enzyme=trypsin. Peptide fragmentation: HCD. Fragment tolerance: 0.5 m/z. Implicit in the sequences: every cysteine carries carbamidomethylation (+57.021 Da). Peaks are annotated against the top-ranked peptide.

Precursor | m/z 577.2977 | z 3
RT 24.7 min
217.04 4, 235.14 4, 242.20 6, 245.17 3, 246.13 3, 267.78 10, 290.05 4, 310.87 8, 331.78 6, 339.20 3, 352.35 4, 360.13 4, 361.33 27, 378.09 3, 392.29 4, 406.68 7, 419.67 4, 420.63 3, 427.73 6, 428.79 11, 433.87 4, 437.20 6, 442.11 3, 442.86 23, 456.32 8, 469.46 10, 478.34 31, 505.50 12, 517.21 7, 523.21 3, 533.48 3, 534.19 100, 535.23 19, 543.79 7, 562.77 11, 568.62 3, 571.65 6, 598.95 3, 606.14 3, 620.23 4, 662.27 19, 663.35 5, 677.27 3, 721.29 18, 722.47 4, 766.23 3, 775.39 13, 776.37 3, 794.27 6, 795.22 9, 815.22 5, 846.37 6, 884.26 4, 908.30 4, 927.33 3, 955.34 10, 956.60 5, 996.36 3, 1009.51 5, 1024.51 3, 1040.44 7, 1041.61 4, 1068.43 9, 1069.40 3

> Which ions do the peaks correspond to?
290.05,y2
437.20,y3
534.19,y4
267.78,y4++
662.27,y5
775.39,y6
846.37,y7
1009.51,y8
562.77,y9++
721.29,b6
361.33,b6++
884.26,b7
442.86,b7++
955.34,b8
478.34,b8++
1068.43,b9
517.21,y4-NH3
469.46,b8-H2O++ or b8-NH3++
505.50,y8++ or y12-H2O+++
535.23,y4 isotope
663.35,y5 isotope
722.47,b6 isotope
776.37,y6 isotope
1069.40,b9 isotope

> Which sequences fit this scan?
TPNRHDYALKPFDR
Assignment confidence: 99%

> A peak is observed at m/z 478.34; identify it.
The ion at m/z 478.34 is b8++, corresponding to the first 8 residues (TPNRHDYA), charge 2+.

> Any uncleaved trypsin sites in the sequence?
Yes; the enzyme missed 1, after R4.

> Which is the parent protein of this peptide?
Phosphopentomutase (drm, P46353), residues 211 to 224.

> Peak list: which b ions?
b6, b7, b8 and b9.